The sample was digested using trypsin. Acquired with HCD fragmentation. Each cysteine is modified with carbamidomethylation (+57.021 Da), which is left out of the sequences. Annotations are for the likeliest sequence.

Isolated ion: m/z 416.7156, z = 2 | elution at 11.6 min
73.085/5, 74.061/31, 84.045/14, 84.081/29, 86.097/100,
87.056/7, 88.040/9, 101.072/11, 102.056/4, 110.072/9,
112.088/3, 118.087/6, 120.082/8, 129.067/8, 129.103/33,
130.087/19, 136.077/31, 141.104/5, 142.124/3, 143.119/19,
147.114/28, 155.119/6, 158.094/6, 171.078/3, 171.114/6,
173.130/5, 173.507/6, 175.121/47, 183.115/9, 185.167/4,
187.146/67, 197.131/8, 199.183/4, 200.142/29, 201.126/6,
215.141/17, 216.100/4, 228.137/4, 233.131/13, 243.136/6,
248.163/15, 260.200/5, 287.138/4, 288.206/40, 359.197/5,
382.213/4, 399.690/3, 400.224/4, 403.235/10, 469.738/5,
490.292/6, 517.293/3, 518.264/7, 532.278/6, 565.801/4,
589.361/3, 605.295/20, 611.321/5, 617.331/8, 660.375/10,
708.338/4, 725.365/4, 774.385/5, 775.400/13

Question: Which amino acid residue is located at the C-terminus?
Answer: R = arginine.

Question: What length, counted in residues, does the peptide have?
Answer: 7 residues long.

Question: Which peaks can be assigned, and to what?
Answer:
86.097  L/I immonium
87.056  a1
88.040  D immonium
112.088  R-NH3 immonium
158.094  y1-NH3
175.121  y1
200.142  a2
228.137  b2
288.206  y2
403.235  y3
518.264  y4
605.295  y5

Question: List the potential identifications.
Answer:
1) NLSDDLR - almost certain, 98%

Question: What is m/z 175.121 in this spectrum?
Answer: Peak m/z 175.121 -> y1: the last residue (R), charge 1+.